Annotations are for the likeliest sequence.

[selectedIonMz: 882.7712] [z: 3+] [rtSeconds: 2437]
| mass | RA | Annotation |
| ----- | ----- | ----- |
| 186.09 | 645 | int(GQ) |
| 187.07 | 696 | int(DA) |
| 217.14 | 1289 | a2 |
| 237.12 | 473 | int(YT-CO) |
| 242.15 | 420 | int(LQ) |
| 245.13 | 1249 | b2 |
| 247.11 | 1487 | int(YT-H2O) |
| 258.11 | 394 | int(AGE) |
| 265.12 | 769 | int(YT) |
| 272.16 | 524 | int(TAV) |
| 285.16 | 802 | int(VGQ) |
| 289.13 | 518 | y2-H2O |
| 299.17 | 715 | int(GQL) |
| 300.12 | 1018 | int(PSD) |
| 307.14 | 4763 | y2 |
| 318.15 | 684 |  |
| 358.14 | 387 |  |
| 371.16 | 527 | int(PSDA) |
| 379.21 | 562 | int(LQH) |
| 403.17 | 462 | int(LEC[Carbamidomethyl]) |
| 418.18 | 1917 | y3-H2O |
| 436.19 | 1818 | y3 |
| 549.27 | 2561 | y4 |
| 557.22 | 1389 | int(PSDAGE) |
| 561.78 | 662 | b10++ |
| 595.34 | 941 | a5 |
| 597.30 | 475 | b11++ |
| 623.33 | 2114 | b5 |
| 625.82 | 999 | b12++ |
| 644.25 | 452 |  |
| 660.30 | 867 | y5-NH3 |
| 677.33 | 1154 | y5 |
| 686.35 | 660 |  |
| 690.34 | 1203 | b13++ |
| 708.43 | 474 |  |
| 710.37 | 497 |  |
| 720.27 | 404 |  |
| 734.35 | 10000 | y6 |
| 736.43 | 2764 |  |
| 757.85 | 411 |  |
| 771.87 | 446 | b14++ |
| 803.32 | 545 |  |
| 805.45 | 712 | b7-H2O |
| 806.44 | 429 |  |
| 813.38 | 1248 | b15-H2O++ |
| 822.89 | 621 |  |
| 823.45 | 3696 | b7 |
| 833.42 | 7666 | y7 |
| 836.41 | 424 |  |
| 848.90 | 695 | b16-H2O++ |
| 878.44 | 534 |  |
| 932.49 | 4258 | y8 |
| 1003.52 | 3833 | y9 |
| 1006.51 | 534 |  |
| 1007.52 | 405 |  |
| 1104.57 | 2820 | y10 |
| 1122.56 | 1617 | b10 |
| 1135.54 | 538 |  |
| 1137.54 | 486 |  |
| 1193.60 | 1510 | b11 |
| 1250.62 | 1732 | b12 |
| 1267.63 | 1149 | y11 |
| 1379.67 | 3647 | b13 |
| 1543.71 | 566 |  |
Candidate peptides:
* LMLQHISPSDAGEYTAVVGQLEC[Carbamidomethyl]K: 0.99
Calculated mass: 2645.2829 Da | Mass error: +3.3 ppm | Share of listed intensity explained: 87% | Backbone bonds with an ion: 16 of 23 | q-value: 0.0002

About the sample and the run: Species sampled: Sus scrofa domesticus. Experimental condition: material: decellularized heart extracellular matrix hydrogel. Digest: trypsin. Note that the data were acquired on Q Exactive HF with HCD fragmentation.